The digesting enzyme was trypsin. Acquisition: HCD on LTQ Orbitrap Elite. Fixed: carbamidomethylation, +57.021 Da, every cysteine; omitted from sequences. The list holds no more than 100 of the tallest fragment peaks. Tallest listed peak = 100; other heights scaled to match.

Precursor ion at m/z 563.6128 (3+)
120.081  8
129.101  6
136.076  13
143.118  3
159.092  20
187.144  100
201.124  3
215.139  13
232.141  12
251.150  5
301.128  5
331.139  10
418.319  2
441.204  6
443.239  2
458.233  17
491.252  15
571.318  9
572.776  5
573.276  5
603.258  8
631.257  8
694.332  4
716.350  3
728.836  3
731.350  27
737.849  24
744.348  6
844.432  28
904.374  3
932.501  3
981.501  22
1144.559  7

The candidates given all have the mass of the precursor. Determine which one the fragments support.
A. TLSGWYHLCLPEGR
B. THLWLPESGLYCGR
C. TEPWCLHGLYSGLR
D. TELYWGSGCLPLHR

A = TLSGWYHLCLPEGR.

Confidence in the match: near certain
Fragment matches:
m/z 232.141: y2 +GR
m/z 458.233: y4 +PE
m/z 571.318: y5 +L
m/z 731.350: y6 +C
m/z 844.432: y7 +L
m/z 981.501: y8 +H
m/z 491.252: y8^2+
m/z 1144.559: y9 +Y
m/z 572.776: y9^2+
m/z 694.332: y11^2+ +GW
m/z 737.849: y12^2+ +S
m/z 215.139: b2 +TL
m/z 441.204: y4-17
m/z 728.836: y12-18^2+
m/z 187.144: a2
m/z 201.124: int(LS)
m/z 251.150: int(HL)
m/z 301.128: int(YH)
m/z 331.139: int(SGW)
m/z 136.076: imm(Y)
m/z 159.092: imm(W)
m/z 573.276: y9^2+ 13C